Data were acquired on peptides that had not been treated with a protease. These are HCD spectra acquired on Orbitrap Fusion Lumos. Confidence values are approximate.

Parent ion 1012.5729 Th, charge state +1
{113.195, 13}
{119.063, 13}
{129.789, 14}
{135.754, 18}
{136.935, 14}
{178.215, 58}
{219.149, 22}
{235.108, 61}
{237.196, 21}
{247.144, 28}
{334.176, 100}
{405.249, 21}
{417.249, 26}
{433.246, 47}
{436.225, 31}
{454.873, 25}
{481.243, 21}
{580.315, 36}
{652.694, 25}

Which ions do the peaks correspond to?
235.11  b2 +AY
334.18  b3 +V
433.25  b4 +V
580.32  b5 +F
405.25  a4
219.15  int VF-CO
247.14  int VF

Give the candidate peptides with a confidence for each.
AYVVFVTTL
Confidence in the match: 95%

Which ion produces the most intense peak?
m/z 334.176 corresponds to b3, i.e. the first 3 residues (AYV), charge 1+.

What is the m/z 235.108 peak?
That peak, m/z 235.108, is b2: the first 2 residues (AY), charge 1+.

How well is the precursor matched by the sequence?
With a calculated m/z of 1012.5714, the error comes to +1.5 ppm.

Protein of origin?
HEAT repeat-containing protein 5B (HEATR5B, Q9P2D3), residues 310 to 318.